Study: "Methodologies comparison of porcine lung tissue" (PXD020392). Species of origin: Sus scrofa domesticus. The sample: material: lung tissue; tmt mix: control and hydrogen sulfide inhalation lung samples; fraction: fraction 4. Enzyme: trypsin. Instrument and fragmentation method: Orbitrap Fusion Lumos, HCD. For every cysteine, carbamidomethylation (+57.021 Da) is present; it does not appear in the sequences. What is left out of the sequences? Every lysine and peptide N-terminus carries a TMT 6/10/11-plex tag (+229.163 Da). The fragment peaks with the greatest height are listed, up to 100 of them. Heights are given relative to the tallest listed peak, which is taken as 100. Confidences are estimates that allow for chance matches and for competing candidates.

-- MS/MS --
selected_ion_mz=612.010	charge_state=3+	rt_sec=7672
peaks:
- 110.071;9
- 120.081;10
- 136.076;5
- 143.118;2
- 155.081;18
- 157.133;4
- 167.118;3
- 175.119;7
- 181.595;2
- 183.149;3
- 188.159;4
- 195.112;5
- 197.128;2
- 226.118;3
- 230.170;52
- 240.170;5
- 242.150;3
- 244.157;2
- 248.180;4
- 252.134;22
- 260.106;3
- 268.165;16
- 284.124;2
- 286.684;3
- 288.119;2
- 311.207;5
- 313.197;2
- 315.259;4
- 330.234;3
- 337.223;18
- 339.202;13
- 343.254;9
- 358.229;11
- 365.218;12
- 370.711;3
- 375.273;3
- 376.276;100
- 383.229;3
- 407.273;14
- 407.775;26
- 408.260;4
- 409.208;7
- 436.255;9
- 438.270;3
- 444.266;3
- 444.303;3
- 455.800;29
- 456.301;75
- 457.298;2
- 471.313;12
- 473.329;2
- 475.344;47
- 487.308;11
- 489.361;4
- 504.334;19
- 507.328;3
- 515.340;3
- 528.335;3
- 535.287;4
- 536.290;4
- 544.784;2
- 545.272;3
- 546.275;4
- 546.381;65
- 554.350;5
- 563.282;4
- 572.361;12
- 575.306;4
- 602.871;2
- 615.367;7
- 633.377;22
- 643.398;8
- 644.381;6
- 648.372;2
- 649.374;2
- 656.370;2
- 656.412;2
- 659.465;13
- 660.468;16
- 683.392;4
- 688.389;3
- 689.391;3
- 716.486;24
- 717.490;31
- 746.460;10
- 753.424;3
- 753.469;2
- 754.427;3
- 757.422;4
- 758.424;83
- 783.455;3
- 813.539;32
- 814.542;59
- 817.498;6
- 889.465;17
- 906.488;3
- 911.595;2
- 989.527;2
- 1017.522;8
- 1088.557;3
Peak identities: 376.276 = y1, 504.334 = y2, 633.377 = y3, 746.460 = y4, 817.498 = y5, 358.229 = b1, 471.313 = b2, 572.361 = b3, 643.398 = b4, 758.424 = b5, 889.465 = b6, 1017.522 = b7, 1088.557 = b8, 487.308 = y2-NH3, 244.157 = y2-NH3(2+), 615.367 = y3-H2O, 365.218 = y4-NH3(2+), 554.350 = b3-H2O, 330.234 = a1, 989.527 = a7, 288.119 = internal TAD, 230.170 = cleaved tag
Candidates, best first:
#1 QLTADMQALEQK (confidence 0.99)
Mods: only the fixed ones; Formula: C73[13C]8H138N18[15N]2O25S; Monoisotopic mass: 1833.0072 Da; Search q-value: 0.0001; Precursor neutral mass: 1833.008 Da; Order not shown by the fragments: none